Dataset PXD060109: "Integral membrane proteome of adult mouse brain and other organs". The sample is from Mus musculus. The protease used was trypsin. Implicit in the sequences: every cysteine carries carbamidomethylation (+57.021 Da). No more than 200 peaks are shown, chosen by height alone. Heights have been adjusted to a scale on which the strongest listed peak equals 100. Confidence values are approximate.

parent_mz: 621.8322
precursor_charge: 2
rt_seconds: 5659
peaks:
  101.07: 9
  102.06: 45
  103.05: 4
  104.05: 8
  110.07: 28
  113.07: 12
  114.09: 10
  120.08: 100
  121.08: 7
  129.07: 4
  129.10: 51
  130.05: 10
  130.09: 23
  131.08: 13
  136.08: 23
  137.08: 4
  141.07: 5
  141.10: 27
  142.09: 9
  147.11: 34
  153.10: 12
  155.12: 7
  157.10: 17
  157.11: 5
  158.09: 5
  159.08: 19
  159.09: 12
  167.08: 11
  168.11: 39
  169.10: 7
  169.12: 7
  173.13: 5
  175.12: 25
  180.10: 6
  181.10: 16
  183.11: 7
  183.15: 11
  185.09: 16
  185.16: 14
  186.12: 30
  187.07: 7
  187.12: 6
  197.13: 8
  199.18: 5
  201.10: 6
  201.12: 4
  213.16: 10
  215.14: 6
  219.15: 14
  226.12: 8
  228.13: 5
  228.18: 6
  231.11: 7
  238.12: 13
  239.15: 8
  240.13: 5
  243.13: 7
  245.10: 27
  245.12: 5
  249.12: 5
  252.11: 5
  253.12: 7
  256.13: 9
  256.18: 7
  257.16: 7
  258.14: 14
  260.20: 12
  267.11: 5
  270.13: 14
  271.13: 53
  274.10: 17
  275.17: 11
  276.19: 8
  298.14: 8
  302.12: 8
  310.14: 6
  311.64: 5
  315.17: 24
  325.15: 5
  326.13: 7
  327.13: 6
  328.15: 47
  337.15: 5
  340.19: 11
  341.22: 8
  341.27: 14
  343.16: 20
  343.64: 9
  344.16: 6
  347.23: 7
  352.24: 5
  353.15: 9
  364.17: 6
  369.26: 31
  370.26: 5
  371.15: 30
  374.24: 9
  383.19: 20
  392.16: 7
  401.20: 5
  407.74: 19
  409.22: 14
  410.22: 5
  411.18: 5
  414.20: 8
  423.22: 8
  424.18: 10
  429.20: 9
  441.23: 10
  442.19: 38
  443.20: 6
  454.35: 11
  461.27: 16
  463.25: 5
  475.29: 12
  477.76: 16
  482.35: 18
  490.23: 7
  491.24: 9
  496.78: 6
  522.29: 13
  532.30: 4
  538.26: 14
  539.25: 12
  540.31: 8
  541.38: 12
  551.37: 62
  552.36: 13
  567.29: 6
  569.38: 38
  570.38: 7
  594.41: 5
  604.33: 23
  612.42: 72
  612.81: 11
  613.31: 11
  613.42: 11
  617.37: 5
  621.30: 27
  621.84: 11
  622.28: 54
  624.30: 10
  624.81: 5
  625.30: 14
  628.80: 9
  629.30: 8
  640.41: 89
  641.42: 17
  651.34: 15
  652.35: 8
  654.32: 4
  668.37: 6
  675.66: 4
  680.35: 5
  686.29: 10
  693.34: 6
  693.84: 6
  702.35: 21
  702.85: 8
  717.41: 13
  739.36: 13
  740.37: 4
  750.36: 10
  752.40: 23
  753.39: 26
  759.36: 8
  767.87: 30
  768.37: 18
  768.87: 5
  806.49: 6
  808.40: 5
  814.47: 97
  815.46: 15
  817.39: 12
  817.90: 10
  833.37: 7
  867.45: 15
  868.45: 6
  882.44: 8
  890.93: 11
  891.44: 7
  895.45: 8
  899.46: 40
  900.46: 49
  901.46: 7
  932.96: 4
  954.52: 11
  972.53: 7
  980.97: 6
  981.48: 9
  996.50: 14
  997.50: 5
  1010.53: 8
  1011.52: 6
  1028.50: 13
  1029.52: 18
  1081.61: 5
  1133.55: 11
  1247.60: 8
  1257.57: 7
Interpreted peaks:
814.47 y7
271.13 b2
129.10 y1-H2O
328.15 b3
102.06 imm(E)
147.11 y1
130.09 y1-NH3
604.33 y5
407.74 y7^2+
477.76 y9-H2O^2+
815.46 y7 13C
258.14 y2-NH3
238.12 internal GTP-H2O
717.41 y6
475.29 y4
275.17 y2
340.19 internal PLE
954.52 y9-H2O
750.36 b7-H2O
114.09 a1
441.23 internal TPLE
429.20 b4
256.13 internal GTP
374.24 y3
142.09 b1
101.07 imm(Q)
540.31 internal PLETV
253.12 b2-H2O
243.13 a2
257.16 y2-H2O
972.53 y9
310.14 b3-H2O
401.20 a4
Sequence: [Formyl]-IEGTPLETVQK (0.90)
Mods: formylation on the N-terminus
Molecular formula: C54H91N13O20
Theoretical neutral mass: 1241.6503 Da
Share of listed intensity explained: 22%
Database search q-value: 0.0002
Protein match: NADH dehydrogenase [ubiquinone] 1 beta subcomplex subunit 3 (Ndufb3, Q9CQZ6)
Location: 30-40
Order not shown by the fragments: none